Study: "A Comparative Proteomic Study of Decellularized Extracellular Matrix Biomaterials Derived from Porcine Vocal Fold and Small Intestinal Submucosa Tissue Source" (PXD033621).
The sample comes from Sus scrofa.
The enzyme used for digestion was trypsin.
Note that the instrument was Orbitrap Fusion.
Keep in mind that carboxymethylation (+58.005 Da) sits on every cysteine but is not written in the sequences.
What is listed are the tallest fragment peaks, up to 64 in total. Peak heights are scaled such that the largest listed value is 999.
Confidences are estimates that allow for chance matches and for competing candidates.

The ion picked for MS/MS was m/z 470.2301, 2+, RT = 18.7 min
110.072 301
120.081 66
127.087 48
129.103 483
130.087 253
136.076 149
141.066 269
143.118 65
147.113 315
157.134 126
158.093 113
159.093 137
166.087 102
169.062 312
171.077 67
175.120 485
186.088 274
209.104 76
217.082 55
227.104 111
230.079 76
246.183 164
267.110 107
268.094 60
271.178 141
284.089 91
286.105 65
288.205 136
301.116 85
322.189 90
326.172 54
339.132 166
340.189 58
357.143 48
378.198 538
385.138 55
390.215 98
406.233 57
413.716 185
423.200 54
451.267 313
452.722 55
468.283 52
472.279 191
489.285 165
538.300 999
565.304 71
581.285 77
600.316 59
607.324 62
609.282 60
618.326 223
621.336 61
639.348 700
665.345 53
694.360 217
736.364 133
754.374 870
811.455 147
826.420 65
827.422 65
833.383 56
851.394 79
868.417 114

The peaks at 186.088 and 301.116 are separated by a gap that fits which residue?
Measured gap 115.028 versus residue mass 115.027: a match to aspartate (D).

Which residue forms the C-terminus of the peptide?
R, that is, arginine.

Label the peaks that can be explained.
136.076 = Y immonium, 158.093 = a2, 169.062 = b2-NH3, 175.120 = y1, 186.088 = b2, 217.082 = internal DT, 230.079 = internal ND, 271.178 = y2-NH3, 284.089 = b3-NH3, 288.205 = y2, 301.116 = b3, 385.138 = b4-NH3, 451.267 = y3, 538.300 = y4, 621.336 = y5-H2O, 639.348 = y5, 736.364 = y6-H2O, 754.374 = y6, 851.394 = y7-NH3, 868.417 = y7

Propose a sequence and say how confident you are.
ANDTSYIR, 0.99